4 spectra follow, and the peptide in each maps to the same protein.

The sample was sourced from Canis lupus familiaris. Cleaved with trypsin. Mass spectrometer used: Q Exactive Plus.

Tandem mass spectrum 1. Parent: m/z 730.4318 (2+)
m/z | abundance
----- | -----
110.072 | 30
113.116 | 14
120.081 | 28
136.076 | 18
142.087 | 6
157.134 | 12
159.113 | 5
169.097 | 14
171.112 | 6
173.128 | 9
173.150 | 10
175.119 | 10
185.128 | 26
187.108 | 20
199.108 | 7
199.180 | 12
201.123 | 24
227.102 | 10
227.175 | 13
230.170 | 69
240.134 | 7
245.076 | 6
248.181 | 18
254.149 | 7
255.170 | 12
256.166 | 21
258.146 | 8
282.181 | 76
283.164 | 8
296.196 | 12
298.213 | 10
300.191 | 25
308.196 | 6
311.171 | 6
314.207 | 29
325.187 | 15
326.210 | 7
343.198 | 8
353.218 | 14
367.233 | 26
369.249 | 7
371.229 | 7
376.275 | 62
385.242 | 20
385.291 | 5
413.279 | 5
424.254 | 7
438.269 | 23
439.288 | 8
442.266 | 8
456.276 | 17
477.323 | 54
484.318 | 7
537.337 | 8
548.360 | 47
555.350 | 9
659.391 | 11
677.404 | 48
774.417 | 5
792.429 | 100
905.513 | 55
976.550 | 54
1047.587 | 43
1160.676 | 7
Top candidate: VSLLAAIDEATK[TMT6plex]
Estimated confidence: 99%
Fragment assignments:
- int. LA-CO, 157.134
- a2, 159.113
- b2-H2O, 169.097
- int. SL-CO, 173.128
- int. LA, 185.128
- b2, 187.108
- int. LL-CO, 199.180
- int. SL, 201.123
- int. LL, 227.175
- whole tag, 230.170
- int. DE, 245.076
- int. LAA, 256.166
- b3-H2O, 282.181
- int. SLL-H2O, 296.196
- int. LLA, 298.213
- b3, 300.191
- int. SLL, 314.207
- int. LLAA, 369.249
- y1, 376.275
- int. SLLA, 385.242
- b4, 413.279
- y2, 477.323
- b5, 484.318
- b6-H2O, 537.337
- y3, 548.360
- b6, 555.350
- y4-H2O, 659.391
- y4, 677.404
- y5-H2O, 774.417
- y5, 792.429
- y6, 905.513
- y7, 976.550
- y8, 1047.587
- y9, 1160.676

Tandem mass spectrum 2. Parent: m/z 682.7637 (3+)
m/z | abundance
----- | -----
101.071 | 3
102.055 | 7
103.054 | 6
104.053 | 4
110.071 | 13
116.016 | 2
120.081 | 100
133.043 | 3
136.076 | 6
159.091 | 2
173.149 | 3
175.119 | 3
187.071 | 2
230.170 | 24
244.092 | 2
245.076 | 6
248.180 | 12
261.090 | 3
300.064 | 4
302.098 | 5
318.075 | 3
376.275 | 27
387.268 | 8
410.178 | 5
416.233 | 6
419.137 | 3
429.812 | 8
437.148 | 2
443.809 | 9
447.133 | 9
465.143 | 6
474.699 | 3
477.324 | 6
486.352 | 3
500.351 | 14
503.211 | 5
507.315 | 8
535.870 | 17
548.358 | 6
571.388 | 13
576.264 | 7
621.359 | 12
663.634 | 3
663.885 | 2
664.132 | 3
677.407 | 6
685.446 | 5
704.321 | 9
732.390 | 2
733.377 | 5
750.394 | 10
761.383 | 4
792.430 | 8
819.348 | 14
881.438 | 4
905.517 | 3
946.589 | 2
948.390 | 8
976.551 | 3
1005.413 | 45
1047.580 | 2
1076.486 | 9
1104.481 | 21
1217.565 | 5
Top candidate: [TMT6plex]-K[TMT6plex]VSLLAAIDEATK[TMT6plex]
Estimated confidence: 99%
Fragment assignments:
- immonium E, 102.055
- whole tag, 230.170
- y1, 376.275
- b3++, 387.268
- b4++, 443.809
- y2, 477.324
- b5++, 500.351
- b6++, 535.870
- y3, 548.358
- b7++, 571.388
- y4, 677.407
- b9++, 685.446
- y5, 792.430
- y6, 905.517
- y7, 976.551
- y8, 1047.580

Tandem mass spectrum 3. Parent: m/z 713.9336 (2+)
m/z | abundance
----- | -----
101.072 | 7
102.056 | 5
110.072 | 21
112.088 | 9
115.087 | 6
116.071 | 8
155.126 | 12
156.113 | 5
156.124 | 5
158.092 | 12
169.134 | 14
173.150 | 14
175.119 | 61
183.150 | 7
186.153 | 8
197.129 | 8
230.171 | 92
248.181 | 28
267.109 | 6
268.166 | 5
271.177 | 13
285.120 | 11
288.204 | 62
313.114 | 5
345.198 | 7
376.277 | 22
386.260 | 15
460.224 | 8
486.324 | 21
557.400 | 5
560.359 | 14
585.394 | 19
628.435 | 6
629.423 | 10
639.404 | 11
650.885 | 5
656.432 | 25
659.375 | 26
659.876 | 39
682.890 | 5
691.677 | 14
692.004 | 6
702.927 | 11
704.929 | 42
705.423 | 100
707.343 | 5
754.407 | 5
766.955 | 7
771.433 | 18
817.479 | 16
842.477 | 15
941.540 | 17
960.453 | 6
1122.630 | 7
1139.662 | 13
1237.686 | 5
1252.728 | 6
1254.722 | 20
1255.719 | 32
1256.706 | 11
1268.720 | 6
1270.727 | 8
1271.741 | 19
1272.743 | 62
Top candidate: QK[TMT6plex]VAPLGSELR
Estimated confidence: 99%
Fragment assignments:
- a1, 101.072
- immonium E, 102.056
- immonium R-NH3, 112.088
- y1-NH3, 158.092
- y1, 175.119
- whole tag, 230.171
- int. VAP, 268.166
- y2-NH3, 271.177
- y2, 288.204
- b2, 486.324
- a3, 557.400
- b3, 585.394
- a4, 628.435
- b4-NH3, 639.404
- b4, 656.432
- prec-H2O++, 704.929
- prec-NH3++, 705.423
- y7-NH3, 754.407
- y7, 771.433
- y8, 842.477
- y9, 941.540
- b9-NH3, 1122.630
- b9, 1139.662

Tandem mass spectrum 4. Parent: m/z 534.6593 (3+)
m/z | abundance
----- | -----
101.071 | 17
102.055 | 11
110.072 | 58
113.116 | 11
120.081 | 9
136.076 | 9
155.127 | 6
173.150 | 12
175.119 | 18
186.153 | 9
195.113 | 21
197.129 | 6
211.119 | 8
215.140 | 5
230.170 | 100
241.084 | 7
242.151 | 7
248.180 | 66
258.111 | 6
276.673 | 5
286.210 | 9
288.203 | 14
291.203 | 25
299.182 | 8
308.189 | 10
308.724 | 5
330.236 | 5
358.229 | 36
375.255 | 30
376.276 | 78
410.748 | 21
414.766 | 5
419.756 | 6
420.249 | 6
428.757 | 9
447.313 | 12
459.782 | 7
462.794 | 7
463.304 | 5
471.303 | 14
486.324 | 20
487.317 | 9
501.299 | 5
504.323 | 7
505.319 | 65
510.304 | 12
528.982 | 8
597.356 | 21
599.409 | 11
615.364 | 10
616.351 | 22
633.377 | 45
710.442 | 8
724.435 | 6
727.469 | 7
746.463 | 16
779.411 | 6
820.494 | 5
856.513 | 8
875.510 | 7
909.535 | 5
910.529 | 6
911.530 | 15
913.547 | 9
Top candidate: QK[TMT6plex]LQELQEK[TMT6plex]
Estimated confidence: 98%
Fragment assignments:
- a1, 101.071
- immonium E, 102.055
- whole tag, 230.170
- b3-H2O++, 291.203
- y3-H2O++, 308.189
- y1, 376.276
- b5-H2O++, 419.756
- b5-NH3++, 420.249
- b5++, 428.757
- b2, 486.324
- y2, 505.319
- prec-NH3+++, 528.982
- b3, 599.409
- y3-H2O, 615.364
- y3-NH3, 616.351
- y3, 633.377
- b4-NH3, 710.442
- b4, 727.469
- y4, 746.463
- b5, 856.513
- y5, 875.510

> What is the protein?
Apolipoprotein A-I (APOA1, P02648).

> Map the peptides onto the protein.
QKVAPLGSELR (140-150), QKLQELQEK (155-163), KVSLLAAIDEATK (249-261), VSLLAAIDEATK (250-261).

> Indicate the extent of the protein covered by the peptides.
They account for 33 of the protein's 266 residues (12%).